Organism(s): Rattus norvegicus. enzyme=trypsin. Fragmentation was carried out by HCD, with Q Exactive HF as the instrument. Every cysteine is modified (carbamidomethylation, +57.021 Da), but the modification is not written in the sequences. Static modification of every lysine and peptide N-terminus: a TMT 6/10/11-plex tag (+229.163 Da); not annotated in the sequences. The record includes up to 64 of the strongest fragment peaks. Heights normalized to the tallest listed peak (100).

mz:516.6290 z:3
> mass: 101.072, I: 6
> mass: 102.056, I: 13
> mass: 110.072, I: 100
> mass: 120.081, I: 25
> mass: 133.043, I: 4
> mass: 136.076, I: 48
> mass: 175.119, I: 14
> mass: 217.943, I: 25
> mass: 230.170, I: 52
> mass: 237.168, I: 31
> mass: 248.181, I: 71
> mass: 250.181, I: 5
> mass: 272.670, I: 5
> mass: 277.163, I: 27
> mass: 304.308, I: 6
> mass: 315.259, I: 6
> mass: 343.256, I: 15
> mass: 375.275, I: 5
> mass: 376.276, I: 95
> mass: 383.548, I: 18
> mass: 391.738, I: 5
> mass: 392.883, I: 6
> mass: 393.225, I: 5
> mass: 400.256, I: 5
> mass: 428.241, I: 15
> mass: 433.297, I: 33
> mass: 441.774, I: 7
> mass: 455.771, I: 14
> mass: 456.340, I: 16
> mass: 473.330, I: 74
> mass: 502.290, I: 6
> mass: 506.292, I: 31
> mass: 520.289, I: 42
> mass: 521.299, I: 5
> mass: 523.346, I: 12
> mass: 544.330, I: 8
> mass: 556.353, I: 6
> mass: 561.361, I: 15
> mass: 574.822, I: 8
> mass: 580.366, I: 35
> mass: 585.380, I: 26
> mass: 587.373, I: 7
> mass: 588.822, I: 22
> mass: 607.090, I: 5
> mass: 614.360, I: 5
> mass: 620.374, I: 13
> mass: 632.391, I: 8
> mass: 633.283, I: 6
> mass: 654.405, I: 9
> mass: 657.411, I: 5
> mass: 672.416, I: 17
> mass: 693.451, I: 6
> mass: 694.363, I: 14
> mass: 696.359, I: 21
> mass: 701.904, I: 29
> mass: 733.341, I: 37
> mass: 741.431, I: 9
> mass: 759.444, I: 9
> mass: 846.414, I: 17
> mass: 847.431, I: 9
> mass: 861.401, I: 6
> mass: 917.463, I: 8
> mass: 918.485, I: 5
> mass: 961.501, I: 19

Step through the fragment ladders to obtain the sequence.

The 3+ precursor at m/z 516.6290 corresponds to a neutral mass of 1546.865 Da.

y series, read from the C-terminus, beginning at water plus a proton (19.018):
y1 376.276: +357.258 = K(+229.16)
y2 473.330: +97.054 = P
y3 587.373: +114.043 = N
The last y ion falls 960.50 short of MH+, which corresponds to a gap, left open

b series | from N-terminus | start H+ (1.007):
b1 343.256: +342.249 = L/I with the terminal +229.16
b2 456.340: +113.084 = L/I
b3 585.380: +129.040 = E
b4 672.416: +87.036 = S
b5 759.444: +87.028 = S
b7 961.501: +202.057 = a gap that may be D + S (this step gives no order)
The whole peptide (MH+ - H2O) lies 568.36 above the last b ion, matching a gap, left open

Sequence with mass gaps: LLESS{202.057}NPK. L = Leu or Ile.

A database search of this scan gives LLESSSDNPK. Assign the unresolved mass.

Gap 202.057 -> SD (202.059)
Total: 1546.861 Da calculated, 1546.865 Da from the precursor.

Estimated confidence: very strong, 99%
Marked peaks:
102.056: E immonium
230.170: intact tag
237.168: y2^2
315.259: a1
343.256: b1
376.276: y1
456.340: b2
473.330: y2
585.380: b3
587.373: y3
654.405: b4-18
672.416: b4
741.431: b5-18
759.444: b5
961.501: b7